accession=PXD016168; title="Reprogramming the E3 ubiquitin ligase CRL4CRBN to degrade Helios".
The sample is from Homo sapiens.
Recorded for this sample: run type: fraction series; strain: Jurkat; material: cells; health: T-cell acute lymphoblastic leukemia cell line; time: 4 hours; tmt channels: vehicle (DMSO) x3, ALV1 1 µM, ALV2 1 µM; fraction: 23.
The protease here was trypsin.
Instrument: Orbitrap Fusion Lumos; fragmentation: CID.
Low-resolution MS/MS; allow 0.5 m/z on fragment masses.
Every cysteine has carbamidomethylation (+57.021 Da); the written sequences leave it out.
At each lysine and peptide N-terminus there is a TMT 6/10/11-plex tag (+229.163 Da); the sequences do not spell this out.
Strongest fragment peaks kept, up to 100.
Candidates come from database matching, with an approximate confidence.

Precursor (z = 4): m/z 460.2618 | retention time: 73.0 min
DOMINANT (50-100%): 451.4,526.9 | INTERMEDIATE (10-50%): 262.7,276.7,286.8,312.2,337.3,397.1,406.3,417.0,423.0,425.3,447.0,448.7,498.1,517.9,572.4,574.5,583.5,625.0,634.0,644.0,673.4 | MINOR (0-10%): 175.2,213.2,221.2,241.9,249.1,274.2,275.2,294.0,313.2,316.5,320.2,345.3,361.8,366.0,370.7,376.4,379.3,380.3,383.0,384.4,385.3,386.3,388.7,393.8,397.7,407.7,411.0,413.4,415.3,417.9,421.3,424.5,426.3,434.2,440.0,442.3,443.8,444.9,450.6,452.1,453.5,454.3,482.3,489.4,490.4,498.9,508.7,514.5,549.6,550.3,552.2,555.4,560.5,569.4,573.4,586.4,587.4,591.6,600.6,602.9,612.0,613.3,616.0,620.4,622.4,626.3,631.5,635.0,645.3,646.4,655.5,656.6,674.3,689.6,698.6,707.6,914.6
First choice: NAHSTAIAGLTFLHR [secure, 99%]
Modified residues: only the fixed ones
Chemical formula: C79[13C]4H133N24[15N]O22
Monoisotopic mass: 1837.0162 Da
Backbone bonds with an ion: 11 of 14
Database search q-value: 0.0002
Source protein: WD repeat-containing protein 36 (WDR36, Q8NI36)
Position in protein: 274-288
Taxon: Homo sapiens
Precursor neutral mass: 1837.018 Da
Peaks accounted for: y1+ 175.2, b3++ 276.7, y4++ 286.8, y2+ 312.2, y5++ or y9-H2O+++ 337.3, b6++ 406.3, b2+ 415.3, y3+ 425.3, y3+ iso1 426.3, b9-H2O++ 517.9, b9++ 526.9, b3+ 552.2, y4+ 572.4, y4+ iso1 573.4, b10-H2O++ 574.5, b10++ 583.5, y11++ 600.6, b11-H2O++ 625.0, b11++ 634.0, y12++ 644.0, y5+ 673.4, y5+ iso1 674.3, b12-H2O++ 698.6, y8+ 914.6